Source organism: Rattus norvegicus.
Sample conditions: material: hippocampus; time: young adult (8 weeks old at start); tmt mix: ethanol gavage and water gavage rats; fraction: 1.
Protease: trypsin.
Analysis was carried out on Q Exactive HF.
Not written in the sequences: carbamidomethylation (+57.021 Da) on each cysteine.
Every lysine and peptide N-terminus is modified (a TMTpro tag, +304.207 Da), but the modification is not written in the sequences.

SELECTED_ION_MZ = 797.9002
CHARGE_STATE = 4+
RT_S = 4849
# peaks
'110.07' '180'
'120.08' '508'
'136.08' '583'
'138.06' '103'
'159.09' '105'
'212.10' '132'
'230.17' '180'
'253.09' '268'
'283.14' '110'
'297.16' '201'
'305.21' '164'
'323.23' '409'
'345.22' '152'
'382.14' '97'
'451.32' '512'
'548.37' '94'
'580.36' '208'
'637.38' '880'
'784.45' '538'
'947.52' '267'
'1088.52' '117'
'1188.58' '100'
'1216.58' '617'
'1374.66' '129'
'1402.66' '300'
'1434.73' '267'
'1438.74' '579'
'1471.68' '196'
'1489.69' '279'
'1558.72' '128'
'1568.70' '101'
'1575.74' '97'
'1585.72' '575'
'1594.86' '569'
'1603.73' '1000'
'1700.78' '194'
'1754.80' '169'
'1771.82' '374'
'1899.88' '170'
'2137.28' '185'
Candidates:
* DHEDSSLQWSNPAQQTLYFGEK (prob. 99%)
Modified residues: only the fixed ones
Chemical formula: C129[13C]14H212N32[15N]4O46
Calculated mass: 3187.5708 Da
Precursor error: +0.3 ppm
Explained intensity: 73%
Taxon: Rattus norvegicus
Measured neutral mass: 3187.572 Da
Order not fixed by the main ion series: D1-L7, Q15-L17
Fragment annotation:
1603.73	b11
637.38	y3
1216.58	b8
136.08	imm(Y)
1585.72	b11-H2O
784.45	y4
451.32	y1
120.08	imm(F)
1771.82	b13
1402.66	b9
1489.69	b10
947.52	y5
580.36	y2
297.16	internal-PAQ
1471.68	b10-H2O
1700.78	b12
110.07	imm(H)
1899.88	b14
1754.80	b13-NH3
305.21	intact tag
212.10	internal-NP
1374.66	a9
1088.52	b7
159.09	imm(W)
1188.58	a8
1575.74	a11
382.14	internal-HED